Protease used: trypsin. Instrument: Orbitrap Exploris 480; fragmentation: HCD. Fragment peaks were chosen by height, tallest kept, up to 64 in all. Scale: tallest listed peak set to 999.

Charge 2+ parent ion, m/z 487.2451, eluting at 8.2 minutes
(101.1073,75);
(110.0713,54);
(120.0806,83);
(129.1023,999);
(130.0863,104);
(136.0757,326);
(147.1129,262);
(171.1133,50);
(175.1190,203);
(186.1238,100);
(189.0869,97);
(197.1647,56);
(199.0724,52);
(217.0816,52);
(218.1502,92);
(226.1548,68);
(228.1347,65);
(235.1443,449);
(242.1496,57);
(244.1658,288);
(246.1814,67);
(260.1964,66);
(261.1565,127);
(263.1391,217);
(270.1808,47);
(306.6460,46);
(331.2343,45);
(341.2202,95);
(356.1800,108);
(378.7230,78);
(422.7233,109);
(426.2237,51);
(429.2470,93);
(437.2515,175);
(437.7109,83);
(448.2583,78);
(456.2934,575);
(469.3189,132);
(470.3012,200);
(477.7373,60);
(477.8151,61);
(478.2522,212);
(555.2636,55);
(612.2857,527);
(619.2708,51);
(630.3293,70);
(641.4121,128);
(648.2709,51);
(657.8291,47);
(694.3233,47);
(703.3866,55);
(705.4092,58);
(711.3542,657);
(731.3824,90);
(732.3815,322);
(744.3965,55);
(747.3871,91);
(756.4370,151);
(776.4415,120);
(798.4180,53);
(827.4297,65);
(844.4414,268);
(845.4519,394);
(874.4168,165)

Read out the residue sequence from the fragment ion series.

Precursor: m/z 487.2451; charge: 2+; neutral mass: 972.476 Da.

y ladder, starting at 19.018 for water plus a proton, read from the C-terminus:
y1 175.1190: +156.1012 = R
y3 426.2237: +251.1047 = a gap (could be H + N, in either order)
y4 555.2636: +129.0399 = E
y5 612.2857: +57.0221 = G
y6 711.3542: +99.0685 = V
y7 874.4168: +163.0626 = Y
Last y ion to MH+: 99.07 = V

Putting the steps together: VYVGE[251.1047]R. This is not a full sequence.

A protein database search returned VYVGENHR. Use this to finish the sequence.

251.1047: NH, 251.102 by calculation
Whole peptide: calculated 972.478 Da, measured 972.476.

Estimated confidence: 90%
Annotation: 110.0713 [H immonium]; 136.0757 [Y immonium]; 175.1190 [y1]; 235.1443 [a2]; 263.1391 [b2]; 306.6460 [y5²⁺]; 356.1800 [y6²⁺]; 426.2237 [y3]; 437.7109 [y7²⁺]; 555.2636 [y4]; 612.2857 [y5]; 694.3233 [y6-NH3]; 711.3542 [y6]; 874.4168 [y7]